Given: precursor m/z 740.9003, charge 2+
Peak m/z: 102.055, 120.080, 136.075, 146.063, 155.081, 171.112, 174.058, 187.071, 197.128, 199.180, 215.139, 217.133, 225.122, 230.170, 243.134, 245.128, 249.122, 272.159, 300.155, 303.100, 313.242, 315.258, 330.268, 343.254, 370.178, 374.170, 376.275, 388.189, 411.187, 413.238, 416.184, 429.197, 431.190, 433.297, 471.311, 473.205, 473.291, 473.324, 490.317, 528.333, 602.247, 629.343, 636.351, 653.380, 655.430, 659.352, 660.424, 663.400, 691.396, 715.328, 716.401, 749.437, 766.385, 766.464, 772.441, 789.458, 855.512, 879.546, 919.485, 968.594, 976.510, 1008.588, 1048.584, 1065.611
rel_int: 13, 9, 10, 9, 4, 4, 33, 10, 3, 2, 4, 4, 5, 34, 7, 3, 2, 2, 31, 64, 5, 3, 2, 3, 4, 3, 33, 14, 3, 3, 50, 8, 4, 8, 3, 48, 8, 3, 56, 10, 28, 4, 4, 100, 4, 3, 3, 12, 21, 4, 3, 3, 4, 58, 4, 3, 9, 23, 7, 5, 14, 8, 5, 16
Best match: (ac)-MELGELLYNK(tmt) (confidence 99%)
Elemental formula: C64[13C]4H110N13[15N]O20S
Calculated monoisotopic mass: 1479.7846 Da
Precursor mass error: +1.0 ppm
Share of listed intensity explained: 80%
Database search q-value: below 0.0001
From protein: Serine/threonine-protein kinase PLK1 (PLK1, A0ABI7ZM96)
Location: 1-10
Observed mass: 1479.786 Da
Residues the ladder does not order: none
Interpreted peaks: 653.380 is y3; 303.100 is b2; 766.464 is y4; 490.317 is y2; 416.184 is b3; 473.205 is b4; 230.170 is whole tag; 174.058 is b1; 376.275 is y1; 300.155 is int. ELG; 602.247 is b5; 879.546 is y5; 1065.611 is y7; 388.189 is a3; 102.055 is imm E; 187.071 is int. GE; 136.075 is imm Y; 146.063 is a1; 473.291 is y2-NH3; 1008.588 is y6; 429.197 is int. ELGE; 243.134 is int. EL; 1048.584 is y7-NH3; 225.122 is int. EL-H2O; 215.139 is int. EL-CO; 636.351 is y3-NH3; 171.112 is int. LG; 715.328 is b6; 413.238 is int. LGEL; 749.437 is y4-NH3

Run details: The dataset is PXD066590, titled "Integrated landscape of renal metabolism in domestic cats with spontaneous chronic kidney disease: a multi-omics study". The sample material stems from Felis catus. Sample conditions: material: kidney cortex. Protein digestion was performed with trypsin. Data acquired on Orbitrap Fusion Lumos.